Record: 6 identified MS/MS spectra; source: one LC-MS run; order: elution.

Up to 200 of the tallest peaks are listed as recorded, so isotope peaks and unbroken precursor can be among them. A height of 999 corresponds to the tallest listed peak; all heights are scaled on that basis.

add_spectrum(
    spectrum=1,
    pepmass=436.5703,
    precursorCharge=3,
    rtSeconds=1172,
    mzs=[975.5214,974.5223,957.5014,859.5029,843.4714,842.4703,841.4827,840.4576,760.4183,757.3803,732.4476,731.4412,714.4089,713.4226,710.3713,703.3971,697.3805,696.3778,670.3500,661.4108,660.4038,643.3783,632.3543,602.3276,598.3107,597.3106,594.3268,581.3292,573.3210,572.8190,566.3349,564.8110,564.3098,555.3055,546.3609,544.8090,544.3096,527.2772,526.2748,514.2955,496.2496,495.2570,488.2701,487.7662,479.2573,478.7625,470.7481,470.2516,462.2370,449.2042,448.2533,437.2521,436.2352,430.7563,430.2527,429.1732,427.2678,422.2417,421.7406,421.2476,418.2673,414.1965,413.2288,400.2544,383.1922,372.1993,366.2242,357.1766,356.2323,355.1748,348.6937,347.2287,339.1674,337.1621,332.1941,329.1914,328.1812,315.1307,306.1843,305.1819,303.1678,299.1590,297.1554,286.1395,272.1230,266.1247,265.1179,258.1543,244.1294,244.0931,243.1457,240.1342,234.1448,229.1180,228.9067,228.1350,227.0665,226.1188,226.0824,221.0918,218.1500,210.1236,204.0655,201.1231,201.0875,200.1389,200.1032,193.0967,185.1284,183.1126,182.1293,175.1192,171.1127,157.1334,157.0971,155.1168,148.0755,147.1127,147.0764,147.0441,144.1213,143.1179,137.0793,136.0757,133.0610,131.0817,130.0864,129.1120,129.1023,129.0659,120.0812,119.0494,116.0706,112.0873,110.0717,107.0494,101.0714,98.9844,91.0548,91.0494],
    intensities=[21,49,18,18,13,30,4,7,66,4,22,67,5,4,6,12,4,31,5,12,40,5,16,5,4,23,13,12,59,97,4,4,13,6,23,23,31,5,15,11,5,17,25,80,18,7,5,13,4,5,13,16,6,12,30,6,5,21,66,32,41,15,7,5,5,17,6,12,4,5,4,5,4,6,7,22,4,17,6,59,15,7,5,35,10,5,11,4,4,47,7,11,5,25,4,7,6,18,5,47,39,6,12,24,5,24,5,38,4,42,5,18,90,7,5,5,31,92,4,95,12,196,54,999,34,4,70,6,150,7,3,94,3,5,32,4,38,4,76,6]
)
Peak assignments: 147.1127 -> y1 +K, 218.1500 -> y2 +A, 305.1819 -> y3 +S, 418.2673 -> y4 +L, 546.3609 -> y5 +K, 660.4038 -> y6 +N, 731.4412 -> y7 +A, 366.2242 -> y7(2+), 859.5029 -> y8 +Q, 430.2527 -> y8(2+), 974.5223 -> y9 +D, 487.7662 -> y9(2+), 544.3096 -> y10(2+) +L, 572.8190 -> y11(2+) +G, 221.0918 -> b2 +YG, 449.2042 -> b4 +LD, 129.1023 -> y1-18, 130.0864 -> y1-17, 200.1389 -> y2-18, 201.1231 -> y2-17, 400.2544 -> y4-18, 643.3783 -> y6-17, 714.4089 -> y7-17, 841.4827 -> y8-18, 842.4703 -> y8-17, 421.2476 -> y8-18(2+), 421.7406 -> y8-17(2+), 957.5014 -> y9-17, 478.7625 -> y9-18(2+), 479.2573 -> y9-17(2+), 564.3098 -> y11-17(2+), 193.0967 -> a2, 143.1179 -> int GL-28, 171.1127 -> int GL, 200.1032 -> int QA, 229.1180 -> int LD, 243.1457 -> int NK, 244.0931 -> int DQ, 286.1395 -> int GLD, 315.1307 -> int DQA, 356.2323 -> int NKL, 357.1766 -> int LDQ, 414.1965 -> int GLDQ, 427.2678 -> int ANKL, 429.1732 -> int DQAN, 101.0714 -> imm(Q), 136.0757 -> imm(Y), 137.0793 -> imm(Y) M+1, 144.1213 -> int GL-28 M+1, 306.1843 -> y3 M+1, 422.2417 -> y8-17(2+) M+1, 430.7563 -> y8(2+) M+1, 488.2701 -> y9(2+) M+1, 544.8090 -> y10(2+) M+1, 564.8110 -> y11-17(2+) M+1, 573.3210 -> y11(2+) M+1, 661.4108 -> y6 M+1, 732.4476 -> y7 M+1, 843.4714 -> y8-17 M+1, 975.5214 -> y9 M+1
Candidates:
1. YGLDQANKLSAK 99%
Share of listed intensity explained: 74%
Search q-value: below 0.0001
Observed mass: 1306.689 Da
Residues whose order the peaks leave open: none

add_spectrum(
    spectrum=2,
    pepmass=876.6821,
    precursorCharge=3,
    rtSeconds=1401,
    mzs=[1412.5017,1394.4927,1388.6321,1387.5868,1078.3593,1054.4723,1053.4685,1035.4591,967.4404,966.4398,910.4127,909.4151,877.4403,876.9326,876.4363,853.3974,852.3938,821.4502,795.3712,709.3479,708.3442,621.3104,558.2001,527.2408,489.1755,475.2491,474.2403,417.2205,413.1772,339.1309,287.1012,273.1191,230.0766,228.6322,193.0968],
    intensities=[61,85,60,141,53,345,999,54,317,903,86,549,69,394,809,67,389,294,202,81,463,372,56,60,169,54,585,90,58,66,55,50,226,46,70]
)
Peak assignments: 417.2205 -> y4, 474.2403 -> y5 +G, 621.3104 -> y6 +F, 708.3442 -> y7 +S, 795.3712 -> y8 +S, 852.3938 -> y9 +G, 909.4151 -> y10 +G, 966.4398 -> y11 +G, 1053.4685 -> y12 +S, 527.2408 -> y12(2+), 1387.5868 -> y16, 230.0766 -> b3 +GGD, 489.1755 -> b6 +AGM, 1078.3593 -> b13, 1412.5017 -> b17, 1035.4591 -> y12-18, 558.2001 -> b7-18, 1394.4927 -> b17-18, 709.3479 -> y7 M+1, 853.3974 -> y9 M+1, 910.4127 -> y10 M+1, 967.4404 -> y11 M+1, 1054.4723 -> y12 M+1
Candidates:
1. GGDAGMSSGGGDEYGGGYSGGGSSFGGGQR 90%
Share of listed intensity explained: 76%
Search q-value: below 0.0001
Observed mass: 2627.024 Da
Residues whose order the peaks leave open: G1-D3, A4-M6, S7-E13, G27-R30

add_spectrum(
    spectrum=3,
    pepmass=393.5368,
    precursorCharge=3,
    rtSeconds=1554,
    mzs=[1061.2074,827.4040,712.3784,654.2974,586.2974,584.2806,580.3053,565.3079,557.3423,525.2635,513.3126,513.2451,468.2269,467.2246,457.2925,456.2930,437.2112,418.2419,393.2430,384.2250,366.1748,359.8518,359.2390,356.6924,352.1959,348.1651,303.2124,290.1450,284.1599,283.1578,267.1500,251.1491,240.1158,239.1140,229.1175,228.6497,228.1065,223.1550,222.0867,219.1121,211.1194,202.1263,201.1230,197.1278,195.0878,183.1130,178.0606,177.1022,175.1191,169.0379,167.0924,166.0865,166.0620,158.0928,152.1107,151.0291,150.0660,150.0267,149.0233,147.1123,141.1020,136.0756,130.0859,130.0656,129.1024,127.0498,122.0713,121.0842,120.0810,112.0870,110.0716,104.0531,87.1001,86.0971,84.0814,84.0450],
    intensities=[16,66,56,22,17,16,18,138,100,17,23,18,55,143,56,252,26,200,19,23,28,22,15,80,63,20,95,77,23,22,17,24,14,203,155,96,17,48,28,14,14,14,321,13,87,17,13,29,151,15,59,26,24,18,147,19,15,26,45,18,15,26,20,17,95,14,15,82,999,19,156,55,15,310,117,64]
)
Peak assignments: 147.1123 -> y1 +K, 303.2124 -> y2 +R, 152.1107 -> y2(2+), 418.2419 -> y3 +D, 565.3079 -> y4 +F, 283.1578 -> y4(2+), 712.3784 -> y5 +F, 356.6924 -> y5(2+), 827.4040 -> y6 +D, 359.8518 -> y8(3+) +HL, 239.1140 -> b2 +TH, 352.1959 -> b3 +L, 467.2246 -> b4 +D, 129.1024 -> y1-18, 130.0859 -> y1-17, 211.1194 -> a2, 201.1230 -> int LD-28, 223.1550 -> int HL-28, 229.1175 -> int LD, 251.1491 -> int HL, 366.1748 -> int HLD, 513.2451 -> int HLDF, 84.0814 -> imm(K-17), 86.0971 -> imm(L/I), 110.0716 -> imm(H), 112.0870 -> imm(R-17), 120.0810 -> imm(F), 87.1001 -> imm(L/I) M+1, 121.0842 -> imm(F) M+1, 202.1263 -> int LD-28 M+1, 240.1158 -> b2 M+1, 468.2269 -> b4 M+1
Candidates:
1. THLDFFDRK 99%
Share of listed intensity explained: 69%
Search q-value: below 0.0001
Observed mass: 1177.589 Da
Residues whose order the peaks leave open: none

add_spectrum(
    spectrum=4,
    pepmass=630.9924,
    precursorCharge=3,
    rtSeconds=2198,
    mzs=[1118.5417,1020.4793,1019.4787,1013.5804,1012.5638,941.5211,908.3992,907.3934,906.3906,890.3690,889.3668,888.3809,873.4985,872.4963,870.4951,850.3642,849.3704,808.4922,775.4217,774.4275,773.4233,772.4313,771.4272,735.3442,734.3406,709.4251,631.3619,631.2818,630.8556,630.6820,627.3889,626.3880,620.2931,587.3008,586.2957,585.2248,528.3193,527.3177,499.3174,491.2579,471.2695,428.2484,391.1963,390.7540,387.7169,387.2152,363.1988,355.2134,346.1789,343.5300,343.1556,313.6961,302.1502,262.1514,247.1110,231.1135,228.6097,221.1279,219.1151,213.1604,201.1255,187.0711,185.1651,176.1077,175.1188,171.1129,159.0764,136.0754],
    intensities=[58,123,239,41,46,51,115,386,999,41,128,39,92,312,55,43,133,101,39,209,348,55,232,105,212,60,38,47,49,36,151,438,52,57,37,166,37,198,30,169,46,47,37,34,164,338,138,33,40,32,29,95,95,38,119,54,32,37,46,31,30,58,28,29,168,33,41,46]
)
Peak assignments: 175.1188 -> y1 +R, 262.1514 -> y2 +S, 363.1988 -> y3 +T, 491.2579 -> y4 +Q, 734.3406 -> y6 +NE, 849.3704 -> y7 +D, 906.3906 -> y8 +G, 1019.4787 -> y9 +L, 1118.5417 -> y10 +V, 428.2484 -> b4, 527.3177 -> b5 +V, 626.3880 -> b6 +V, 313.6961 -> b6(2+), 773.4233 -> b7 +M(+15.99), 387.2152 -> b7(2+), 872.4963 -> b8 +V, 888.3809 -> y8-18, 889.3668 -> y8-17, 709.4251 -> b7-64, 808.4922 -> b8-64, 159.0764 -> int AD-28, 171.1129 -> int LG, 185.1651 -> int IV-28, 187.0711 -> int AD, 213.1604 -> int IV, 219.1151 -> int VM(+15.99)-28, 247.1110 -> int VM(+15.99), 346.1789 -> int VVM(+15.99), 387.7169 -> b7(2+) M+1, 528.3193 -> b5 M+1, 627.3889 -> b6 M+1, 735.3442 -> y6 M+1, 774.4275 -> b7 M+1, 873.4985 -> b8 M+1, 890.3690 -> y8-17 M+1, 907.3934 -> y8 M+1, 908.3992 -> y8 M+2, 1020.4793 -> y9 M+1
Candidates:
1. KADIVVM(+15.99)VLGDNEQTSR 99%
Share of listed intensity explained: 79%
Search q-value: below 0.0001
Observed mass: 1889.955 Da
Residues whose order the peaks leave open: K1-I4, N12-E13

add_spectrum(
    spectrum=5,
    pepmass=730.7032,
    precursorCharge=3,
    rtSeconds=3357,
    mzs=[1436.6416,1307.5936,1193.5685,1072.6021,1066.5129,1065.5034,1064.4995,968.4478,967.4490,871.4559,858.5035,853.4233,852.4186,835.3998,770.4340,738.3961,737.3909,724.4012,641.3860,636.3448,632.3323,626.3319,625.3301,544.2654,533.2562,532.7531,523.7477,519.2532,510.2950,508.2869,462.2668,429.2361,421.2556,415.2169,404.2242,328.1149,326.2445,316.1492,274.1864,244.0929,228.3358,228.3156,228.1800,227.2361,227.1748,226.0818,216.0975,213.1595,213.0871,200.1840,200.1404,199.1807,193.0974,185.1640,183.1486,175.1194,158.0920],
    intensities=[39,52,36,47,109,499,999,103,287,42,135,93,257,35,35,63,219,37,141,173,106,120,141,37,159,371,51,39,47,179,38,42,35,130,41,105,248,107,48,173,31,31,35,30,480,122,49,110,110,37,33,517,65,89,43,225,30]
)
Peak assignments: 175.1194 -> y1 +R, 274.1864 -> y2 +V, 421.2556 -> y3 +F, 508.2869 -> y4 +S, 636.3448 -> y5 +Q, 737.3909 -> y6 +T, 852.4186 -> y7 +D, 967.4490 -> y8 +D, 1064.4995 -> y9 +P, 532.7531 -> y9(2+), 1307.5936 -> y11 +NE, 1436.6416 -> y12 +E, 227.1748 -> b2 +LI, 326.2445 -> b3 +V, 641.3860 -> b6 +LSD, 158.0920 -> y1-17, 404.2242 -> y3-17, 835.3998 -> y7-17, 523.7477 -> y9-18(2+), 199.1807 -> a2, 185.1640 -> int IV-28, 213.0871 -> int PD, 213.1595 -> int IV, 216.0975 -> int QS, 226.0818 -> int EN-18, 244.0929 -> int EN, 316.1492 -> int LSD, 328.1149 -> int PDD, 415.2169 -> int VLSD, 429.2361 -> int LSDI, 200.1840 -> a2 M+1, 228.1800 -> b2 M+1, 533.2562 -> y9(2+) M+1, 738.3961 -> y6 M+1, 853.4233 -> y7 M+1, 968.4478 -> y8 M+1, 1065.5034 -> y9 M+1, 1066.5129 -> y9 M+2
Candidates:
1. LIVLSDIENEPDDTQSFVR 99%
Share of listed intensity explained: 86%
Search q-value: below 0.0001
Observed mass: 2189.088 Da
Residues whose order the peaks leave open: L4-D6, N9-E10

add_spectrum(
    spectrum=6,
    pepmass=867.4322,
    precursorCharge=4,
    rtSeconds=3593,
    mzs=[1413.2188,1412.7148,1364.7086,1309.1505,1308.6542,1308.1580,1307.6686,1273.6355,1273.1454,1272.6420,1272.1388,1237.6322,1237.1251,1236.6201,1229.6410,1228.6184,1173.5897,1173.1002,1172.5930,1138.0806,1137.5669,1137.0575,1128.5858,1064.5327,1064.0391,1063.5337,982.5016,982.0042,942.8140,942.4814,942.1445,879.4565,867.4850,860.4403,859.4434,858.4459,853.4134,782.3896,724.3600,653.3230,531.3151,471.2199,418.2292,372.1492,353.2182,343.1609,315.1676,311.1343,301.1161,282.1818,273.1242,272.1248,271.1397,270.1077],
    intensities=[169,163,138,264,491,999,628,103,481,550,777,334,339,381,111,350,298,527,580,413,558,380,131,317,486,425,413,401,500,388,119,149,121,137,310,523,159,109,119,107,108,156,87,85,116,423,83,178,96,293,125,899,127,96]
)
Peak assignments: 418.2292 -> y4, 531.3151 -> y5 +L, 879.4565 -> y8 +YGQ, 1228.6184 -> y11 +TTF, 982.0042 -> y18(2+), 1063.5337 -> y19(2+) +Y, 1137.0575 -> y20(2+) +F, 1172.5930 -> y21(2+) +A, 1236.6201 -> y22(2+) +Q, 1272.1388 -> y23(2+) +A, 1307.6686 -> y24(2+) +A, 1412.7148 -> y26(2+) +PI, 942.1445 -> y26(3+), 272.1248 -> b3 +AAE, 343.1609 -> b4 +A, 471.2199 -> b5 +Q, 853.4134 -> b9, 315.1676 -> a4, 270.1077 -> int GDP, 271.1397 -> int AAQ, 282.1818 -> int PIA, 301.1161 -> int QGD, 353.2182 -> int PIAA, 372.1492 -> int AQGD, 942.4814 -> y26(3+) M+1, 942.8140 -> y26(3+) M+2, 982.5016 -> y18(2+) M+1, 1064.0391 -> y19(2+) M+1, 1064.5327 -> y19(2+) M+2, 1137.5669 -> y20(2+) M+1, 1173.1002 -> y21(2+) M+1, 1237.1251 -> y22(2+) M+1, 1237.6322 -> y22(2+) M+2, 1272.6420 -> y23(2+) M+1, 1273.1454 -> y23(2+) M+2, 1413.2188 -> y26(2+) M+1
Candidates:
1. AAEAQGDPIAAQAFYAEGARHITTFYGQLAAEK 90%
Share of listed intensity explained: 72%
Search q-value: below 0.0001
Observed mass: 3465.700 Da
Residues whose order the peaks leave open: A1-E3, G6-D7, P8-I9, A16-I22, T23-F25, Y26-Q28, A30-K33

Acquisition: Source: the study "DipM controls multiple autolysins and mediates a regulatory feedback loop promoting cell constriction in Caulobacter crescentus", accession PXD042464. Sampled organism(s): Caulobacter vibrioides. Sample details: strain: NA1000 derivative; material: cells; extract: anti-FLAG co-immunoprecipitation after formaldehyde crosslinking. Protein cleavage by trypsin. Instrument used: Q Exactive Plus. Fragmentation used: HCD.